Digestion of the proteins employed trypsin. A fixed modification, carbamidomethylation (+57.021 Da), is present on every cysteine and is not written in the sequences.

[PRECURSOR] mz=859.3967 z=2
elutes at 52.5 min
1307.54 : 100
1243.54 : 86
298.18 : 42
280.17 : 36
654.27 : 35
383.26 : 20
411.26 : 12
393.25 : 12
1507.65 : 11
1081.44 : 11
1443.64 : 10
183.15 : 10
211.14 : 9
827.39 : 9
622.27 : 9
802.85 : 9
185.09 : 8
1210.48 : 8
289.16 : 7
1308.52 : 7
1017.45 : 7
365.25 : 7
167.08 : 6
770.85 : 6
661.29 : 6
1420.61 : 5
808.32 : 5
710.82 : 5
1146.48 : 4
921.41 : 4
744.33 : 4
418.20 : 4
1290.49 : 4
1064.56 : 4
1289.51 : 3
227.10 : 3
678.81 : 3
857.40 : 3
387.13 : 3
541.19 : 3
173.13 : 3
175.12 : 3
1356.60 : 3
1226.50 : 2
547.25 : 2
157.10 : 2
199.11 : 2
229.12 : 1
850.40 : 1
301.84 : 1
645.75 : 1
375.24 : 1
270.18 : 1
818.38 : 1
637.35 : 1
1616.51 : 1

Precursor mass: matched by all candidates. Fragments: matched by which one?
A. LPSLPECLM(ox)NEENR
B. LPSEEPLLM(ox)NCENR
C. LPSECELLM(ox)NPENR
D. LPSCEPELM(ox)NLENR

LPSLPECLM(ox)NEENR, listed as A. Matched b and y ions stand at 19 for A, 9 for B, 9 for C and 9 for D.

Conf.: confident
Peaks accounted for: [(157.10, "internal PS-CO"), (167.08, "internal PS-H2O"), (175.12, "y1"), (183.15, "a2"), (185.09, "internal PS"), (199.11, "internal PE-CO"), (211.14, "b2"), (227.10, "internal PE"), (270.18, "a3"), (280.17, "b3-H2O"), (289.16, "y2"), (298.18, "b3"), (383.26, "a4"), (387.13, "internal PEC"), (393.25, "b4-H2O"), (411.26, "b4"), (418.20, "y3"), (547.25, "y4"), (622.27, "y10-CH4SO^2"), (637.35, "b6"), (645.75, "y10-NH3^2"), (654.27, "y10^2"), (661.29, "y5"), (678.81, "y11-CH4SO^2"), (710.82, "y11^2"), (744.33, "y6-CH4SO"), (770.85, "y13-CH4SO^2"), (802.85, "y13^2"), (808.32, "y6"), (827.39, "parent-CH4SO^2"), (850.40, "parent-H2O^2"), (921.41, "y7"), (1017.45, "y8-CH4SO"), (1081.44, "y8"), (1146.48, "y9-CH4SO"), (1210.48, "y9"), (1243.54, "y10-CH4SO"), (1307.54, "y10"), (1420.61, "y11"), (1443.64, "y12-CH4SO"), (1507.65, "y12")]